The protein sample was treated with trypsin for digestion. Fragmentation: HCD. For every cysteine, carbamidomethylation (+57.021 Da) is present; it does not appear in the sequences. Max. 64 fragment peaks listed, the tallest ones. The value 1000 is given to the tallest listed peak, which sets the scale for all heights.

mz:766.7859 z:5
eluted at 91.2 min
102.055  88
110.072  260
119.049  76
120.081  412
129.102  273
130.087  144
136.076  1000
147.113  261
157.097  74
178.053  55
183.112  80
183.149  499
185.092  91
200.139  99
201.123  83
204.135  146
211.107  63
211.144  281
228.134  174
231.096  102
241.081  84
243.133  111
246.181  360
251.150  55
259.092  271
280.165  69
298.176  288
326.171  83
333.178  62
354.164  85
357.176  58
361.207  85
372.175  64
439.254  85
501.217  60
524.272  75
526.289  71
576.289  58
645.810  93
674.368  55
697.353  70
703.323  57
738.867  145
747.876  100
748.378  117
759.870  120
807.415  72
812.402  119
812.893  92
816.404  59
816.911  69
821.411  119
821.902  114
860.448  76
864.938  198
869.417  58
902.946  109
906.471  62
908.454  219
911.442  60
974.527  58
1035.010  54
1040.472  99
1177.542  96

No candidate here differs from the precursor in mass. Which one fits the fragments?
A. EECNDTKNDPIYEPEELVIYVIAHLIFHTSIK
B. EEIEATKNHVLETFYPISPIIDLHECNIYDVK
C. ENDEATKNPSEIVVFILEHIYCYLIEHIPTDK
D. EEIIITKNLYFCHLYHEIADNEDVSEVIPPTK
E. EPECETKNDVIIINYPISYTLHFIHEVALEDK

Candidate B.

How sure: 0.99
Assignments:
mz,ion
102.055,a1
110.072,imm H
120.081,imm F
129.102,y1-H2O
130.087,y1-NH3
136.076,imm Y
147.113,y1
157.097,int. SP-CO
183.112,int. IS-H2O
183.149,int. PI-CO
185.092,int. SP
200.139,int. NI-CO
201.123,int. IS
211.144,int. PI
228.134,int. NI
231.096,a2
241.081,b2-H2O
243.133,int. EI
246.181,y2
251.150,int. LH
259.092,b2
280.165,int. PIS-H2O
298.176,int. PIS
354.164,b3-H2O
361.207,y3
372.175,b3
439.254,int. PIID
501.217,b4
524.272,y4
576.289,b10^2
645.810,y10^2
697.353,b12^2
703.323,y11^2
738.867,b13-H2O^2
747.876,b13^2
748.378,b13^2 M+1
759.870,y12^2
807.415,y13-H2O^2
812.402,b14-H2O^2
812.893,b14-NH3^2
816.404,y13^2
816.911,y13^2 M+1
821.411,b14^2
864.938,y14^2
902.946,b15^2
908.454,y15^2
911.442,y7
1040.472,y8
1177.542,y9